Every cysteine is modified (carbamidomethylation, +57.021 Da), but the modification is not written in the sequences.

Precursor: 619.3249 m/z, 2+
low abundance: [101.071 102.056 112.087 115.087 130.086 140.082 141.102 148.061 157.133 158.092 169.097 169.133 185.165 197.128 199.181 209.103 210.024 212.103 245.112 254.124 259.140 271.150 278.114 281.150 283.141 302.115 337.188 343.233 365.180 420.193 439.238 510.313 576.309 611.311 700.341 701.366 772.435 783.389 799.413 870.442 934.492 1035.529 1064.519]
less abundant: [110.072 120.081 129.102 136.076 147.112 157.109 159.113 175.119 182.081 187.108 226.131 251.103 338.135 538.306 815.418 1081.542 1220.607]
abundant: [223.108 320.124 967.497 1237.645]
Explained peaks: 175.12 is y1; 700.34 is y5; 799.41 is y6; 870.44 is y7; 967.50 is y8; 1081.54 is y9; 271.15 is b2; 439.24 is b4; 538.31 is b5; 701.37 is b6; 815.42 is b7; 157.11 is y1-H2O; 158.09 is y1-NH3; 259.14 is y2-NH3; 1064.52 is y9-NH3; 254.12 is b2-NH3; 510.31 is a5; 1237.65 is p; 283.14 is int. NPA; 112.09 is imm R-NH3; 120.08 is imm F; 136.08 is imm Y
Proposed peptide: RNPAVYNFTR, probability 99%
Modifications: none
Elemental formula: C55H84N18O15
Calculated mass: 1236.6364 Da
Share of listed intensity explained: 45%
Cleavages seen: 8 of 9
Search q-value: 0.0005
From protein: Unconventional myosin-Ig (Myo1g, Q5SUA5)
Protein's organism: Mus musculus
Measured neutral mass: 1236.635 Da
Peptide ends: one end was not made by the enzyme
Stretches of unproven order: F8-T9

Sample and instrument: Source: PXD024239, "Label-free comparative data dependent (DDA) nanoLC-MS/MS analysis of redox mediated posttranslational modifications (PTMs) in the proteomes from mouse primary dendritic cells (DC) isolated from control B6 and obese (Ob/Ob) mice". Source organism: Mus musculus. Proteins were proteolysed with trypsin. The experiment used Q Exactive HF as its mass spectrometer.